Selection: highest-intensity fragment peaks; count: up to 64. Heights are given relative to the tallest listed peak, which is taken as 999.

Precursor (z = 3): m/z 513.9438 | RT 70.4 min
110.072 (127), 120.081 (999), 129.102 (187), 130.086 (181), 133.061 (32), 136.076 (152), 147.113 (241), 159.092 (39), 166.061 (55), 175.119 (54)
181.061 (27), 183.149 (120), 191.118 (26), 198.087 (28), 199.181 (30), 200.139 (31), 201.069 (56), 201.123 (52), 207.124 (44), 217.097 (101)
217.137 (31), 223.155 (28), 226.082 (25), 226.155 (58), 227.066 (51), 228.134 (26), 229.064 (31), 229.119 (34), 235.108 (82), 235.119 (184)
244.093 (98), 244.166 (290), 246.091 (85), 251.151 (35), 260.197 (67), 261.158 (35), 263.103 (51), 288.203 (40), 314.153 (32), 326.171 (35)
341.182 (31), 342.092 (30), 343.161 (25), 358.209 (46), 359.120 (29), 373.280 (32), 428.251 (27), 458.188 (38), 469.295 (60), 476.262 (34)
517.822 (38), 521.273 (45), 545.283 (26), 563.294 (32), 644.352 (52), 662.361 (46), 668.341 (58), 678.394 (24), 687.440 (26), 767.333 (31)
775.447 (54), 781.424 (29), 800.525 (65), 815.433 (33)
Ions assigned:
| m/z | ion |
|---|---|
| 120.081 | imm(F) |
| 147.113 | y1 |
| 129.102 | y1-H2O |
| 235.119 | int PH |
| 130.086 | y1-NH3 |
| 110.072 | imm(H) |
| 244.093 | int DQ |
| 235.108 | a2 |
| 260.197 | y2 |
| 800.525 | y7 |
| 469.295 | y8++ |
| 263.103 | b2 |
| 662.361 | int PHLQSV |
| 207.124 | int PH-CO |
| 517.822 | y9++ |
| 251.151 | int HL |
| 476.262 | int PHLQ |
| 563.294 | int PHLQS |
| 373.280 | y3 |
| 359.120 | int DQD |
| 223.155 | int HL-CO |
| 428.251 | int LQSV |
| 687.440 | y6 |
Likeliest peptide: FDQDPHLQSVLIK (confidence 0.99)
Modifications: none
Monoisotopic mass: 1538.8093 Da
Explained intensity: 56%
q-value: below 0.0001
Taxon: Staphylococcus aureus
Observed mass: 1538.810 Da
Probably mixed in: MNLFYNPK [z=2] - y2 244.166, b2 246.091, y3 358.209, y4 521.273, y5 668.341, y6 781.424

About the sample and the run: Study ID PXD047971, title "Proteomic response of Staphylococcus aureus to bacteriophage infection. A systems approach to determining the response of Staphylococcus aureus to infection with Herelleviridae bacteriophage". The sample was prepared from Staphylococcus aureus. Sample conditions: strain: SA191REV (sequence type 239); material: cells; medium: LB. The digestion used trypsin. Which instrument? Q Exactive HF.